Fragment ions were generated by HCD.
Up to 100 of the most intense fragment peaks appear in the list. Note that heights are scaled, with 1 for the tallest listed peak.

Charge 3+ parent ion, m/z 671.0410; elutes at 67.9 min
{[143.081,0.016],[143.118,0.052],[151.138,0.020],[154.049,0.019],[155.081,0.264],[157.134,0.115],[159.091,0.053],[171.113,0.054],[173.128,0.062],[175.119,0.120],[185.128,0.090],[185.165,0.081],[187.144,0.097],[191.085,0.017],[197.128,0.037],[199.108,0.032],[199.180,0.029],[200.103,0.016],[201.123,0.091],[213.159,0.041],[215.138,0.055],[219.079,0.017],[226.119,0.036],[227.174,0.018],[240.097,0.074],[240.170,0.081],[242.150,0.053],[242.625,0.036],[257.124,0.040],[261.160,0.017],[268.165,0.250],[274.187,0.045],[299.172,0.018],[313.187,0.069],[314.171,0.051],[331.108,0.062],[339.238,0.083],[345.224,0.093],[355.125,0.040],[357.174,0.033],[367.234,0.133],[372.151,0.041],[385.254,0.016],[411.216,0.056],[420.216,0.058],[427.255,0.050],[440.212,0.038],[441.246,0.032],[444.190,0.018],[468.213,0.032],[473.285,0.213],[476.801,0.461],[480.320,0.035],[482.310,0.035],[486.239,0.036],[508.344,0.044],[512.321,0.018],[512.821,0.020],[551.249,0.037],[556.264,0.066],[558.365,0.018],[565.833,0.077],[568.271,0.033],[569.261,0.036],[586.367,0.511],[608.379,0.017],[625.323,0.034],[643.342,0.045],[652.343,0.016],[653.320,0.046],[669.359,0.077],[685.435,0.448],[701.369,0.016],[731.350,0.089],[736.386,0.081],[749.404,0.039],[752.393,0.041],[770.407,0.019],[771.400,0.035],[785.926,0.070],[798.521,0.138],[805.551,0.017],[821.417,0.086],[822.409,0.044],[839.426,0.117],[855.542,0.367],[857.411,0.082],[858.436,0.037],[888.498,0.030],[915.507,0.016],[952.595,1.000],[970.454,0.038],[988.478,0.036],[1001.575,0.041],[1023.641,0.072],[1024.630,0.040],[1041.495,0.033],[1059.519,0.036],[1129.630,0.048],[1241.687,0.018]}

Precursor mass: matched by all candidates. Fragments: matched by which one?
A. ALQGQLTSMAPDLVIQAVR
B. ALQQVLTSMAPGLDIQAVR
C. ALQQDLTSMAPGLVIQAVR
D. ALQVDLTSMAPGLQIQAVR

Candidate C, ALQQDLTSMAPGLVIQAVR. Matched b and y ions per candidate: 9 for A, 10 for B, 19 for C and 7 for D.

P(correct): 99%
Labelled peaks: y9 at 952.595, y5 at 586.367, y9^2 at 476.801, y6 at 685.435, y8 at 855.542, internal PG at 155.081, internal PGL at 268.165, y4 at 473.285, y7 at 798.521, internal PGLV at 367.234, y1 at 175.119, b8-18 at 839.426, a2 at 157.134, internal LT-28 at 187.144, y3 at 345.224, b2 at 185.128, internal LV-28 at 185.165, b6 at 669.359, y10 at 1023.641, b3 at 313.187, internal LT at 215.138, internal GL at 171.113, internal LQ at 242.150, internal GL-28 at 143.118, y2 at 274.187, internal LV at 213.159, internal QQD at 372.151, b7-18 at 752.393, internal QQ at 257.124, internal LT-18 at 197.128, b9 at 988.478, b10 at 1059.519, internal APG at 226.119, internal PGLVI at 480.320, internal QDL at 357.174, b10-18 at 1041.495, b4 at 441.246, y10^2 13C at 512.821, b7 at 770.407, y10^2 at 512.321, internal QAV at 299.172, internal SM-28 at 191.085, internal SM at 219.079, internal PGLVIQ at 608.379, internal QA at 200.103